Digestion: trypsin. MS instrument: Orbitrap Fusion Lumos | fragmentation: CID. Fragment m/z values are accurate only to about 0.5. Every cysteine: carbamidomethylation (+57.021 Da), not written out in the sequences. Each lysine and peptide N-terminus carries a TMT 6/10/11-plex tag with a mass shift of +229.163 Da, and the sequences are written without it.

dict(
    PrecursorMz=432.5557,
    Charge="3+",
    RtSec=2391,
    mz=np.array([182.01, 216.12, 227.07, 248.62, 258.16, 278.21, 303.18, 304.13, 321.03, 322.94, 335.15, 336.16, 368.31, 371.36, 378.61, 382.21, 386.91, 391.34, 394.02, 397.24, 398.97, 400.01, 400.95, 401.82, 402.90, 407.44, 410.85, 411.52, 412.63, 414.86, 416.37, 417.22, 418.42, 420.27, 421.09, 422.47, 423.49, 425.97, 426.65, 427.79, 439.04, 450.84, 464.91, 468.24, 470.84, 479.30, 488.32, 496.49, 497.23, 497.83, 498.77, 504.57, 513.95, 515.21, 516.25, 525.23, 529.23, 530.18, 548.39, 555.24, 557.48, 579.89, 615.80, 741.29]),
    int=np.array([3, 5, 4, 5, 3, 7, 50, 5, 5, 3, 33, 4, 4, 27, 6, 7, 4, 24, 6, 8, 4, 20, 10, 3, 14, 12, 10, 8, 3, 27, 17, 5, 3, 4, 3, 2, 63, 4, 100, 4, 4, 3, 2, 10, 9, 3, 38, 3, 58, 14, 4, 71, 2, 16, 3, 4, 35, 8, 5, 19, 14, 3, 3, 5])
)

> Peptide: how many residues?
Its length is 9 residues.

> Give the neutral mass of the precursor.
The calculation (m/z − 1.00728) × 3 returns 1294.645 Da.

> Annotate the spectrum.
- 258.16: y4²⁺
- 303.18: y2
- 371.36: y6²⁺
- 391.34: b5²⁺
- 414.86: y7²⁺
- 426.65: parent-H2O³⁺
- 468.24: b2
- 488.32: b7-H2O²⁺
- 497.23: b7²⁺
- 515.21: y4
- 516.25: y4+i
- 555.24: b3
- 741.29: y6

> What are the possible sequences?
THSPEPDQR (95%)

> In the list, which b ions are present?
b2, b3, b5 and b7.

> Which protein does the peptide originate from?
Tripeptidyl-peptidase 1 (Tpp1, Q9EQV6), residues 20 to 28.